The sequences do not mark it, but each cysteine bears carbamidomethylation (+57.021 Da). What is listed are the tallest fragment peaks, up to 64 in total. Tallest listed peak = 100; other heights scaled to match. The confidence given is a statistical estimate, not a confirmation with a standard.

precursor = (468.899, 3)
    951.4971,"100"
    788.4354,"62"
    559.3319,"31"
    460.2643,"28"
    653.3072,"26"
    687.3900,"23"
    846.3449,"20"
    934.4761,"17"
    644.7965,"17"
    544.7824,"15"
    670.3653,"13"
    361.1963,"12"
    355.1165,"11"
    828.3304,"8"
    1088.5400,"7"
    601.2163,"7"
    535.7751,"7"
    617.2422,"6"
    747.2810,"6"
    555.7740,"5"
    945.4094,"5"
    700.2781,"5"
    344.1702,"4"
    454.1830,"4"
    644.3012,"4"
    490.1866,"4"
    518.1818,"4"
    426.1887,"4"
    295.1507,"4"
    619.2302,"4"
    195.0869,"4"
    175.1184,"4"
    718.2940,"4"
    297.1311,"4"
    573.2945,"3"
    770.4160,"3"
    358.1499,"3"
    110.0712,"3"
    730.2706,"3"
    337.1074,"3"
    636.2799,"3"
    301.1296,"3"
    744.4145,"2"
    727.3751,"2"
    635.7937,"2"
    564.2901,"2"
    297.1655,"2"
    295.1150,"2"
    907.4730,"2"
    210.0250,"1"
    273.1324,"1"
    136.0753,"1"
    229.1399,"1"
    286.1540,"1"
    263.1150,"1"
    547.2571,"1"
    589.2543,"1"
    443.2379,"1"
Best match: VCGHYTQVVWR - near certain
Modified residues: only the fixed ones
Formula: C63H93N19O16S
Calculated monoisotopic mass: 1403.6768 Da
Neutral mass: 1403.675 Da
Peak identities:
imm. H	110.0712
imm. Y	136.0753
y1	175.1184
GH internal	195.0869
HY-CO internal	273.1324
VW internal	286.1540
HY internal	301.1296
y2-NH3	344.1702
CGH internal	355.1165
GHY internal	358.1499
y2	361.1963
a4	426.1887
y3-NH3	443.2379
b4	454.1830
y3	460.2643
CGHY internal	518.1818
y8-H2O++	535.7751
y8++	544.7824
y4	559.3319
y9-H2O++	564.2901
y9++	573.2945
a5	589.2543
b5	617.2422
y10-H2O++	644.3012
y10-NH3++	644.7965
y10++	653.3072
y5-NH3	670.3653
y5	687.3900
b6-H2O	700.2781
b6	718.2940
y6	788.4354
b7-H2O	828.3304
b7	846.3449
y7-NH3	934.4761
b8	945.4094
y7	951.4971

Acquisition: Digestion: trypsin. The instrument used was Q Exactive.